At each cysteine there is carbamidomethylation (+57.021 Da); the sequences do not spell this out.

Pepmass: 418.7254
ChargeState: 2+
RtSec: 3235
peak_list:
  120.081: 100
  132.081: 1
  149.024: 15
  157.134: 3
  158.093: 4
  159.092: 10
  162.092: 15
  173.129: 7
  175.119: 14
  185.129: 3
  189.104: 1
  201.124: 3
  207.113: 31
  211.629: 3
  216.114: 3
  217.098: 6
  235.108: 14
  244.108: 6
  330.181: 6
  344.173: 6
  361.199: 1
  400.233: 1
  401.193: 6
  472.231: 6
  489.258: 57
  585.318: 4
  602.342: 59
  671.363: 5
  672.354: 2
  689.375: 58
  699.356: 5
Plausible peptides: {"FSLAGWR": 0.99}
Modifications: none
Formula: C40H57N11O9
Theoretical neutral mass: 835.4341 Da
Backbone bonds with an ion: 5 of 6
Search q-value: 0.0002
Taxon: Brucella abortus
Measured neutral mass: 835.436 Da
Fragment assignments: F immonium 120.081, y5 602.342, y6 689.375, y4 489.258, a2 207.113, b2 235.108, y1 175.119, W immonium 159.092, int(SL-CO) 173.129, b2-H2O 217.098, int(GW) 244.108, y3-NH3 401.193, b3-H2O 330.181, y4-NH3 472.231, y2-NH3 344.173, y6-H2O 671.363, y1-NH3 158.093, y5-NH3 585.318, int(LA-CO) 157.134, int(SL) 201.124, int(LA) 185.129, int(GW-CO) 216.114, y6-NH3 672.354, y2 361.199

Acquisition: Sample from Brucella abortus. Sample conditions: strain: 104-M; material: cells. Cleaved with trypsin. The instrument in this experiment was Q Exactive.